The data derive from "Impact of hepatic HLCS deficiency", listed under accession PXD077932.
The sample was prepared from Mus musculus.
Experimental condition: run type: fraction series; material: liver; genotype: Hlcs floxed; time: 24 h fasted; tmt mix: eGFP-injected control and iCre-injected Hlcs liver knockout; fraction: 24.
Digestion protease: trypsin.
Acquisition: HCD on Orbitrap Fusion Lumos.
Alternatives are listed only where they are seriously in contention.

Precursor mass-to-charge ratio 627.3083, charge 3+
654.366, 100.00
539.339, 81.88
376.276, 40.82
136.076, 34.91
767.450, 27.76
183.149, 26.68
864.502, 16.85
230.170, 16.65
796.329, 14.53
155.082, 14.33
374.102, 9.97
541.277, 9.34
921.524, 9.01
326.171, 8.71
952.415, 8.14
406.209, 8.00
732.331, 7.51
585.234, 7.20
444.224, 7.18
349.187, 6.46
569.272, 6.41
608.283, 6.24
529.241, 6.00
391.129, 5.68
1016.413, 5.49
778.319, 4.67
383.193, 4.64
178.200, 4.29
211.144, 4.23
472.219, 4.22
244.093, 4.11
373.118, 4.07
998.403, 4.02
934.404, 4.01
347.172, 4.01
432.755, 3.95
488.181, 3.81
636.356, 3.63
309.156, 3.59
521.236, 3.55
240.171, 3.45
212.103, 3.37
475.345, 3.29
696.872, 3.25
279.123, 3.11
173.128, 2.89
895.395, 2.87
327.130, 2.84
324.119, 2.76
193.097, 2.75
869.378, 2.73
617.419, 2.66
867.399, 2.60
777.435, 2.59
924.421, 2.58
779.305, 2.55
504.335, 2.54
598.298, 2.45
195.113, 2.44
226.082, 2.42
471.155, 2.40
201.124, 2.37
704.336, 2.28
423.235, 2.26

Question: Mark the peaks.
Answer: 136.076 -> immonium Y; 155.082 -> int(PG); 183.149 -> int(PI-CO); 195.113 -> int(PP); 211.144 -> int(PI); 212.103 -> int(PGG); 226.082 -> b2-H2O; 230.170 -> cleaved tag; 244.093 -> b2; 309.156 -> int(PPGG); 326.171 -> int(PID); 327.130 -> b3-CH4SO; 349.187 -> int(PPPG); 373.118 -> b3-H2O; 374.102 -> b3-NH3; 376.276 -> y1; 383.193 -> int(GPID); 391.129 -> b3; 406.209 -> int(PPPGG); 432.755 -> y5 2+; 471.155 -> b4-NH3; 472.219 -> int(PPGGY); 488.181 -> b4; 521.236 -> b5-CH4SO; 529.241 -> int(PPGGYG); 539.339 -> y2; 569.272 -> int(PPPGGY); 585.234 -> b5; 636.356 -> y3-H2O; 654.366 -> y3; 696.872 -> y11 2+; 732.331 -> b8-CH4SO; 767.450 -> y4; 778.319 -> b8-H2O; 779.305 -> b8-NH3; 796.329 -> b8; 864.502 -> y5; 895.395 -> b9-CH4SO; 921.524 -> y6; 952.415 -> b10-CH4SO; 998.403 -> b10-H2O; 1016.413 -> b10

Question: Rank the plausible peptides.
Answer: QDM(ox)PPPGGYGPIDYK(tmt)
Reliability: 0.99
Alternatives: none found

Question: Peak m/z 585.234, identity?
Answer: The signal at m/z 585.234 corresponds to b5, namely the first 5 residues (QDMPP), charge 1+.